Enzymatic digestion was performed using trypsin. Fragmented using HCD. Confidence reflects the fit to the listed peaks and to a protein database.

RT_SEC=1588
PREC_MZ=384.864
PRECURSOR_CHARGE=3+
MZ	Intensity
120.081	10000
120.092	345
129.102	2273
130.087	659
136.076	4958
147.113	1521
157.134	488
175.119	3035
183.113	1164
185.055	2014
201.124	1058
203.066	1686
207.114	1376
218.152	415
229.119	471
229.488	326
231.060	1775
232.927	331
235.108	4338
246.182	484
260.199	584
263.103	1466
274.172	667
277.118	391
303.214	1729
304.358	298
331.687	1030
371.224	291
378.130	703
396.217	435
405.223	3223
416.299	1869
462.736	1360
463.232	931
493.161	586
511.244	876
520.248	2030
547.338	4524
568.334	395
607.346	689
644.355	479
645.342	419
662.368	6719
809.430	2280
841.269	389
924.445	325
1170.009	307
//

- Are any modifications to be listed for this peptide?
  No.

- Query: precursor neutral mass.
  Subtract 1.00728 from the m/z and multiply the result by 3: 1151.570 Da.

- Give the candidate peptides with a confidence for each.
  LDDFDMLKR
Chance of being right: 0.99
Other possibilities: none in contention

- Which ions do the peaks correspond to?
  - 175.12: y(1)
- 303.21: y(2)
- 416.30: y(3)
- 547.34: y(4)
- 274.17: y(4) 2+
- 662.37: y(5)
- 331.69: y(5) 2+
- 809.43: y(6)
- 405.22: y(6) 2+
- 462.74: y(7) 2+
- 520.25: y(8) 2+
- 229.12: b(2)
- 644.36: y(5)-H2O
- 645.34: y(5)-NH3
- 396.22: y(6)-H2O 2+
- 511.24: y(8)-H2O 2+
- 201.12: a(2)
- 203.07: int. DD-CO
- 231.06: int. DD
- 235.11: int. DF-CO
- 263.10: int. DF
- 378.13: int. DDF
- 493.16: int. DDFD
- 120.08: Imm-F